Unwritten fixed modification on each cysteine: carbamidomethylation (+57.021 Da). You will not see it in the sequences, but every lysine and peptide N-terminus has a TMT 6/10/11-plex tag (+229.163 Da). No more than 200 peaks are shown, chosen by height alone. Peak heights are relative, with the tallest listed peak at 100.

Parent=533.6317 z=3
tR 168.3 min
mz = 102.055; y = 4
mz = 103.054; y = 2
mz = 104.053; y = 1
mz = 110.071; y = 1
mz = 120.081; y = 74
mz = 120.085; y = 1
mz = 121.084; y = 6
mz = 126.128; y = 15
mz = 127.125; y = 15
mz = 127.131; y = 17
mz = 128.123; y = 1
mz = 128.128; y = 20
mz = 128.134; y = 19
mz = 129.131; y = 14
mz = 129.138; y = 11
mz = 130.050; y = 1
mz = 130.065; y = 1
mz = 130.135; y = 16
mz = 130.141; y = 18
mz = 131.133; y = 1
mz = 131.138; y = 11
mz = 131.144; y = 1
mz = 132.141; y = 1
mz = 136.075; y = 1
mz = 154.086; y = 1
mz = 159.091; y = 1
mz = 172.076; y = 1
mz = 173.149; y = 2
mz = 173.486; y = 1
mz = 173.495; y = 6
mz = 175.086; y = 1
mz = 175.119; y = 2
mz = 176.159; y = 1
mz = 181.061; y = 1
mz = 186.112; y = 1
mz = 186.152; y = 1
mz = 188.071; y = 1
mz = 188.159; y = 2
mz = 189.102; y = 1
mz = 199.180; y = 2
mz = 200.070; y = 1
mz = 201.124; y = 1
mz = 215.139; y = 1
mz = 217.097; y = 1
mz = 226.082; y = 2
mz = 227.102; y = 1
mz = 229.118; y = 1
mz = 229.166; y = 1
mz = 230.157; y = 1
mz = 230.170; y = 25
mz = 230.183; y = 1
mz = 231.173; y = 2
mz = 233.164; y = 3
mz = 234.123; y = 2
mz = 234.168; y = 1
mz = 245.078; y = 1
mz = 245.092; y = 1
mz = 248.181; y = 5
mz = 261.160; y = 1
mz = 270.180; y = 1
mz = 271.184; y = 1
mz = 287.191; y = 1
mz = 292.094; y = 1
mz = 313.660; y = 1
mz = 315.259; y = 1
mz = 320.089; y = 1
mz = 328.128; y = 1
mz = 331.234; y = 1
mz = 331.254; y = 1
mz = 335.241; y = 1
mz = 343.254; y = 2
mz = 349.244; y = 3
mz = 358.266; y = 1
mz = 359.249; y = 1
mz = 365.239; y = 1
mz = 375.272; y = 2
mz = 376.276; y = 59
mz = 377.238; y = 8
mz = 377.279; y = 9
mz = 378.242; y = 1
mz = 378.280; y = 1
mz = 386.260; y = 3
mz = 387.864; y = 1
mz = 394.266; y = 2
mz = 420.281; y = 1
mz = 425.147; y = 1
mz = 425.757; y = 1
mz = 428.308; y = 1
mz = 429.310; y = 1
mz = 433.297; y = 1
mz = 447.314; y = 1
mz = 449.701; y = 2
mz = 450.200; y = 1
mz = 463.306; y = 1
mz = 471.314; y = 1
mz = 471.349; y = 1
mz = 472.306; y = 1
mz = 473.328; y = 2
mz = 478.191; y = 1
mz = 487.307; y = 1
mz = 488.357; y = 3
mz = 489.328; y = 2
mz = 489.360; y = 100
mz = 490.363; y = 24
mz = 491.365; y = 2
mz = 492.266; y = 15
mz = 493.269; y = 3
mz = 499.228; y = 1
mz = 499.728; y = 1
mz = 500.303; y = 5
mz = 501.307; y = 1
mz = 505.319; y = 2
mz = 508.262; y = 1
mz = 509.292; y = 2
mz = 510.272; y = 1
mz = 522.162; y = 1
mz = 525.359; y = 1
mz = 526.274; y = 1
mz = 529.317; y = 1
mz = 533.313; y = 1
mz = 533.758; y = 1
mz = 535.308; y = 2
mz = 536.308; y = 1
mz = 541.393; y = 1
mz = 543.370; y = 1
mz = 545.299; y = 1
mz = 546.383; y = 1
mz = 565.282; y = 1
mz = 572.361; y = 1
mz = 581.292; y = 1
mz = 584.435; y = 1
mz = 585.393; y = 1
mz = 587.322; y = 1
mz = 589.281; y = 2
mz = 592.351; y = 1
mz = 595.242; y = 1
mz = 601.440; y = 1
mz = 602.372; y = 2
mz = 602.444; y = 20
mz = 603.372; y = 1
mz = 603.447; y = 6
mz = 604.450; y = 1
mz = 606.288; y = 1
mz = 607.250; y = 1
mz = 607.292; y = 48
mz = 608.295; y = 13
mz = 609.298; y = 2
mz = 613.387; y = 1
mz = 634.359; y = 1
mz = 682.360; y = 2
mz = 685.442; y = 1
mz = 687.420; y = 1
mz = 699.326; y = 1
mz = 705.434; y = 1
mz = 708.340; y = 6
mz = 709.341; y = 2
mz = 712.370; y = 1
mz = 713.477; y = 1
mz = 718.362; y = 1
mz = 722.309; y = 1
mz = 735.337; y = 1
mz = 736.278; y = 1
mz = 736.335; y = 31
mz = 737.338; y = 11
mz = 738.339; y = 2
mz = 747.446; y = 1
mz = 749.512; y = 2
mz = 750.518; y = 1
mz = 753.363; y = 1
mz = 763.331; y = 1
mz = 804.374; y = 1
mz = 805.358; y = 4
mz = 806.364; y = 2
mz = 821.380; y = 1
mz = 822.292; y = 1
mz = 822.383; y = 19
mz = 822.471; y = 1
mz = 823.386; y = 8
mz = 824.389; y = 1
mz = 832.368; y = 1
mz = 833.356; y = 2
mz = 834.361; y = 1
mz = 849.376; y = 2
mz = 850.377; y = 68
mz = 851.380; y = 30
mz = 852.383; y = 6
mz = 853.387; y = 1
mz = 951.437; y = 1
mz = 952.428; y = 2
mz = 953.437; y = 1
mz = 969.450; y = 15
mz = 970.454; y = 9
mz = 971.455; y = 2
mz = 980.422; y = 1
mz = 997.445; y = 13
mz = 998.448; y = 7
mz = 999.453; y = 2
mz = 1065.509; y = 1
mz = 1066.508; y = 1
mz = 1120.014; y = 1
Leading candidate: FDDENFILK
Chance of being right: 99%
Modified residues: only the fixed ones
Molecular formula: C69[13C]8H117N13[15N]2O21
Calculated monoisotopic mass: 1597.8758 Da
Matched intensity: 85%
Backbone bonds with an ion: 8 of 8
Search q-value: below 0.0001
Peak labels:
376.276  y1
489.360  y2
602.444  y3
749.512  y4
377.238  b1
492.266  b2
607.292  b3
736.335  b4
850.377  b5
997.445  b6
358.266  y1-H2O
359.249  y1-NH3
471.349  y2-H2O
584.435  y3-H2O
589.281  b3-H2O
832.368  b5-H2O
833.356  b5-NH3
980.422  b6-NH3
349.244  a1
708.340  a4
822.383  a5
969.450  a6
233.164  internal FI-CO
245.078  internal DE
261.160  internal FI
102.055  E immonium
120.081  F immonium
230.170  intact tag
126.128  reporter ion
127.125  reporter ion
127.131  reporter ion
128.123  reporter ion
128.128  reporter ion
128.134  reporter ion
129.131  reporter ion
129.138  reporter ion
130.135  reporter ion
130.141  reporter ion
131.133  reporter ion
131.138  reporter ion
131.144  reporter ion
121.084  F immonium iso1
132.141  reporter ion iso1
231.173  intact tag iso1
234.168  internal FI-CO iso1
377.279  y1 iso1
378.242  b1 iso1
378.280  y1 iso2
490.363  y2 iso1
491.365  y2 iso2
493.269  b2 iso1
603.447  y3 iso1
604.450  y3 iso2
608.295  b3 iso1
609.298  b3 iso2
709.341  a4 iso1
737.338  b4 iso1
738.339  b4 iso2
750.518  y4 iso1
823.386  a5 iso1
824.389  a5 iso2
834.361  b5-NH3 iso1
851.380  b5 iso1
852.383  b5 iso2
853.387  b5 iso3
970.454  a6 iso1
971.455  a6 iso2
998.448  b6 iso1
999.453  b6 iso2

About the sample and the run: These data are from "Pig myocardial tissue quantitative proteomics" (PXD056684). The sample was taken from Sus scrofa domesticus. Experimental condition: strain: Large White; material: myocardial tissue. Proteins were proteolysed with trypsin. Instrument: Orbitrap Fusion, HCD.